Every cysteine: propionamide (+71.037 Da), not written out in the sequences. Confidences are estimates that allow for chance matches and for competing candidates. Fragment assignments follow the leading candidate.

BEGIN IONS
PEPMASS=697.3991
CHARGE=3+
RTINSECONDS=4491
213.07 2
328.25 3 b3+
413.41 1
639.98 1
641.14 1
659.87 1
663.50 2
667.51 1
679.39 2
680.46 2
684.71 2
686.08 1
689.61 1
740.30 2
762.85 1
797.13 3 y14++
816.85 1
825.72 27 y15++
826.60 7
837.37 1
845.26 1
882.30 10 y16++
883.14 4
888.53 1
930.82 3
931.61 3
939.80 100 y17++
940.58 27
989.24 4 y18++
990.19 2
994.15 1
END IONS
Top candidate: LVDLGNTVLVVEHNLDVIK [0.90]
Mods: none
Precursor mass error: -1.4 ppm
Matched intensity: 68%
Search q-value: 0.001
Neutral mass: 2089.175 Da

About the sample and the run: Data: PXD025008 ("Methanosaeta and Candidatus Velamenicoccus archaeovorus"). Metaproteomics of a methanogenic limonene-degrading enrichment culture containing Methanosaeta and the Omnitrophica (OP3) epibiont Candidatus Velamenicoccus archaeovorus, to study its predatory metabolism. Two replicate cultures were split by differential centrifugation into three cell fractions (10kS cells, 100S aggregates, 100S cells), each separated by SDS-PAGE into 10 gel slices. Sample details: run type: fraction series; organism: Methanosaeta and Candidatus Velamenicoccus archaeovorus (enrichment culture); material: cells; medium: methanogenic medium with limonene as carbon source; fraction: gel slice 01. Peptides were produced with trypsin as the protease. Acquisition: CID on LTQ Orbitrap Velos. Fragments were measured at unit resolution, so match them within 0.5 m/z.